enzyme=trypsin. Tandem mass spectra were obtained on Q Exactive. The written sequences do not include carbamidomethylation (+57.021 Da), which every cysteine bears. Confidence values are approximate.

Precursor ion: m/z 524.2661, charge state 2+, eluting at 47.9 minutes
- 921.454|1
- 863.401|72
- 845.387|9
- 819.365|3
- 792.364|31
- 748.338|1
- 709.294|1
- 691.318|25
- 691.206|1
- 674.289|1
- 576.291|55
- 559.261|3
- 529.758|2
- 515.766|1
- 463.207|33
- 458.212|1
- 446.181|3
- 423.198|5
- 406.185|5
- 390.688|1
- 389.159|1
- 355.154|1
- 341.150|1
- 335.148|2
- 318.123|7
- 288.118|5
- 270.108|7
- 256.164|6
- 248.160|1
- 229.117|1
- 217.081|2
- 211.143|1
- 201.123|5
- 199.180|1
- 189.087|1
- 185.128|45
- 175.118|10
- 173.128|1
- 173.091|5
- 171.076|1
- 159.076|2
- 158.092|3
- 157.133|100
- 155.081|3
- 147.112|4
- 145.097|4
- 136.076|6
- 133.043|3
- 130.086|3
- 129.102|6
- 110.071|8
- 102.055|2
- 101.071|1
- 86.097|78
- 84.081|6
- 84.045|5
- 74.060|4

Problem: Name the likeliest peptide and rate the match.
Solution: AIATDLGACR (0.99)

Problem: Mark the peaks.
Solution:
175.118 → y1
335.148 → y2
406.185 → y3
463.207 → y4
576.291 → y5
691.318 → y6
792.364 → y7
863.401 → y8
185.128 → b2
256.164 → b3
158.092 → y1-17
318.123 → y2-17
389.159 → y3-17
446.181 → y4-17
559.261 → y5-17
674.289 → y6-17
845.387 → y8-18
423.198 → y8-18(2+)
157.133 → a2
145.097 → AT-28 internal
155.081 → AT-18 internal
173.091 → AT internal
189.087 → TD-28 internal
201.123 → DL-28 internal
217.081 → TD internal
229.117 → DL internal
270.108 → ATD-18 internal
288.118 → ATD internal
74.060 → immonium T
86.097 → immonium L/I
133.043 → immonium C(cam)